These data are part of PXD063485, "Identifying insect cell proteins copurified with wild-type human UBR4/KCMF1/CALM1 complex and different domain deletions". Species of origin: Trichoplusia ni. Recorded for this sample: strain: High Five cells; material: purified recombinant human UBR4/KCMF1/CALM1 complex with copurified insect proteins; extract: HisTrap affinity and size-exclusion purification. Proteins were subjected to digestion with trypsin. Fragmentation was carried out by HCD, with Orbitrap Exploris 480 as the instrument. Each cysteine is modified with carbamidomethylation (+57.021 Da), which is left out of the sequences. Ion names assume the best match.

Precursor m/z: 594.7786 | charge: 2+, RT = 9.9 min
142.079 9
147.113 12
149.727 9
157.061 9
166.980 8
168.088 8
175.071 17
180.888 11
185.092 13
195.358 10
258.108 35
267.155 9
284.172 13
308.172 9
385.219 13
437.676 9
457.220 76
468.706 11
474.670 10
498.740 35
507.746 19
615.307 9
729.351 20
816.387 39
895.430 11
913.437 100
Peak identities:
m/z 147.113: y(1)
m/z 284.172: y(2)
m/z 385.219: y(3)
m/z 615.307: y(5)
m/z 729.351: y(6)
m/z 816.387: y(7)
m/z 913.437: y(8)
m/z 457.220: y(8)++
m/z 507.746: y(9)++
m/z 175.071: b(2)
m/z 895.430: y(8)-H2O
m/z 498.740: y(9)-H2O++
m/z 157.061: b(2)-H2O
m/z 258.108: b(3)-H2O
m/z 185.092: int(PS)
Ranked matches:
1. SSTPSNETTHK 99%
Modifications: none
Mass error: +0.7 ppm
Cleavages seen: 8 of 10
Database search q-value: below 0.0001
Protein match: Centrosome-associated zinc finger protein CP190 (LOC113503303, A0A7E5WJU0)
Order taken from the database: E7-T8